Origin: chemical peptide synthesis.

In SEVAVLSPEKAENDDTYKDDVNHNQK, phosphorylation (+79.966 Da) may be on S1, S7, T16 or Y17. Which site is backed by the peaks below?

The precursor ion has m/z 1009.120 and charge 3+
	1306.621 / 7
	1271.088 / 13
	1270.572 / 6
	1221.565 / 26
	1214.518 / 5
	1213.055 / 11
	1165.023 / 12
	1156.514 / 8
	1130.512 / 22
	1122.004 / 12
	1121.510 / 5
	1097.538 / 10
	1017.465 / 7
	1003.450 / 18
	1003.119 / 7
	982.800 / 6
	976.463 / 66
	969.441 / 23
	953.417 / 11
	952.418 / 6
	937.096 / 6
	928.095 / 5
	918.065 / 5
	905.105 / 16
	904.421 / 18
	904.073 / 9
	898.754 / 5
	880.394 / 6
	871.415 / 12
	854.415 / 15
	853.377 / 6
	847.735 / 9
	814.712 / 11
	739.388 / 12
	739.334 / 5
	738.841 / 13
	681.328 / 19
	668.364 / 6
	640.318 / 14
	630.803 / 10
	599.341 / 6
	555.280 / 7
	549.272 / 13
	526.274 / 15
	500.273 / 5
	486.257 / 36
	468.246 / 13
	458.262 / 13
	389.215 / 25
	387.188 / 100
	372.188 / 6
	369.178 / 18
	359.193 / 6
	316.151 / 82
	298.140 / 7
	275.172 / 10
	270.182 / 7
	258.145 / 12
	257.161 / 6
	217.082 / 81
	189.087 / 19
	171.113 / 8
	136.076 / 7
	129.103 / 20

Site assignment: S7 (SEVAVLS[Phospho]PEKAENDDTYKDDVNHNQK). The site that agrees with b2 at 217.082, b3 at 316.151 and b4 at 387.188 is S7 and not S1. The observation of y11^2 at 681.328, y12^2 at 738.841 and y19^2 at 1130.512 is consistent with S7 and inconsistent with T16. Fits S7, not Y17: y11^2 at 681.328, y12^2 at 738.841 and y19^2 at 1130.512.

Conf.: confident
Fragment ions:
129.103 y1-H2O
136.076 Imm-Y
171.113 internal VA
189.087 a2
217.082 b2
257.161 y2-H2O
258.145 y2-NH3
270.182 internal VAV
275.172 y2
298.140 b3-H2O
316.151 b3
359.193 a4
369.178 b4-H2O
372.188 y3-NH3
387.188 b4
389.215 y3
458.262 a5
468.246 b5-H2O
486.257 b5
526.274 y4
549.272 y9^2
555.280 internal PEKAE
599.341 b6
630.803 y10^2
640.318 y5
668.364 b7-H3PO4
681.328 y11^2
738.841 y12^2
739.334 y12^2 iso1
739.388 y6
853.377 y14^2
854.415 y7
904.073 y23^3
904.421 y23^3 iso1
937.096 y24^3
952.418 y8-NH3
953.417 y16^2
969.441 y8
976.463 p-H3PO4^3
1003.119 p-H2O^3
1003.450 p-NH3^3
1017.465 y17^2
1097.538 y9
1121.510 y19-H2O^2
1122.004 y19-NH3^2
1130.512 y19^2
1165.023 y20-H3PO4^2
1221.565 y21-H3PO4^2
1271.088 y22-H3PO4^2
1306.621 y23-H3PO4^2